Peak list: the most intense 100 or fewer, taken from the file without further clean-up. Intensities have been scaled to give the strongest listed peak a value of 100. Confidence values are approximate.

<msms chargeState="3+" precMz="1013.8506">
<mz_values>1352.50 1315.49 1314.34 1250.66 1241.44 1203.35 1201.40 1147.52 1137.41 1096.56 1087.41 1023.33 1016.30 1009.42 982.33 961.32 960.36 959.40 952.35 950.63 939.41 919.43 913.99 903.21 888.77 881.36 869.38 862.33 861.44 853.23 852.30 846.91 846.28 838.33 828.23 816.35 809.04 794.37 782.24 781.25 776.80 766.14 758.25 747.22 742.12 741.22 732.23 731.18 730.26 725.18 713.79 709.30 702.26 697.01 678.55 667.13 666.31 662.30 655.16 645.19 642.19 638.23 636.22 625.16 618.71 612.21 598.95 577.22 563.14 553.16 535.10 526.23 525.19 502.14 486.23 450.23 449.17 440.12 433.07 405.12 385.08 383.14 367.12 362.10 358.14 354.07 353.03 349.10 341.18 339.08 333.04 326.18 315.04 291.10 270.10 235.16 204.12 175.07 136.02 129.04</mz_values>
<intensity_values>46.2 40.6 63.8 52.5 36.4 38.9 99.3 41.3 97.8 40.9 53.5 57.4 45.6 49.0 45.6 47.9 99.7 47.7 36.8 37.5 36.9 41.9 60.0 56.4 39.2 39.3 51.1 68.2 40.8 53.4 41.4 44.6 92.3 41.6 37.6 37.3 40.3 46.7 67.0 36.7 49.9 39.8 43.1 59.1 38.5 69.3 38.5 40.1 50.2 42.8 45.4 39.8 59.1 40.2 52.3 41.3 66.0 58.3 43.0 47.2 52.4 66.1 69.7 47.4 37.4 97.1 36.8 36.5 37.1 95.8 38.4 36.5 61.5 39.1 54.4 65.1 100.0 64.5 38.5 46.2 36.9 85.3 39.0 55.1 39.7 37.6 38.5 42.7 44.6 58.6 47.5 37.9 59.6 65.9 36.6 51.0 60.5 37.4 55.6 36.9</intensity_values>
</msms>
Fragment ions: 204.12 y2 +GK, 291.10 y3 +S, 362.10 y4 +A, 449.17 y5 +S, 612.21 y6 +Y, 741.22 y7 +E, 869.38 y8 +Q, 1016.30 y9 +M(ox), 1087.41 y10 +A, 1201.40 y11 +N, 1147.52 y22^2+, 577.22 b5, 747.22 b7 +LG, 846.28 b8 +V, 959.40 b9 +L, 129.04 y1-H2O, 136.02 immonium Y, 742.12 y7 13C
Candidate: VYGQELGVLPGVEGILTINAM(ox)QEYSASGK
Assignment confidence: firm
Modifications: oxidation on M21
Chemical formula: C134H215N33O45S
Backbone bonds with an ion: 14 of 28
From protein: Anion-transporting ATPase (Tery_0875, Q117P6)
Location: 97-125
Species: Trichodesmium erythraeum
Stretches of unproven order: V1-E5, L6-G7, P10-I18, G28-K29

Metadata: The sample was prepared from Trichodesmium erythraeum IMS101. The digest was prepared with trypsin. Spectra from Orbitrap Fusion. The fragment scans are low resolution (about ±0.5 m/z).